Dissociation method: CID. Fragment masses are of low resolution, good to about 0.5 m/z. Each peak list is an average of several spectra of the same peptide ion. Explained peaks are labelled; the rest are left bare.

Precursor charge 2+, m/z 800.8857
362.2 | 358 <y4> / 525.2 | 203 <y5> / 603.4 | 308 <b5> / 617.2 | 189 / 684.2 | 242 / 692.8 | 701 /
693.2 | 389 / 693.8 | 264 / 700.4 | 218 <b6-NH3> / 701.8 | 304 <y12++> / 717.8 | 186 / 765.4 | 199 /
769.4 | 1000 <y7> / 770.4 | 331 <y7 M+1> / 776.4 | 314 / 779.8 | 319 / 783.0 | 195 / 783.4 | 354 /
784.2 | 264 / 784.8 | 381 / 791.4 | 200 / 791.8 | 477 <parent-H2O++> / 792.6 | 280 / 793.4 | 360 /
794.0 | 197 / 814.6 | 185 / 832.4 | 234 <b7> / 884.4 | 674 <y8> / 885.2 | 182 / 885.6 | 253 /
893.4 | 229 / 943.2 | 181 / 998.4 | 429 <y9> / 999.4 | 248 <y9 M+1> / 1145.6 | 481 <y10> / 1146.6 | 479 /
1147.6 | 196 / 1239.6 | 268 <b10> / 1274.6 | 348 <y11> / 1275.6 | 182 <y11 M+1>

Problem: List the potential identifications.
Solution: VVQEFNDPFYGGTK
P(correct): 0.99

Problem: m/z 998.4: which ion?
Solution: Identity of m/z 998.4: y9 - the last 9 residues (NDPFYGGTK), charge 1+.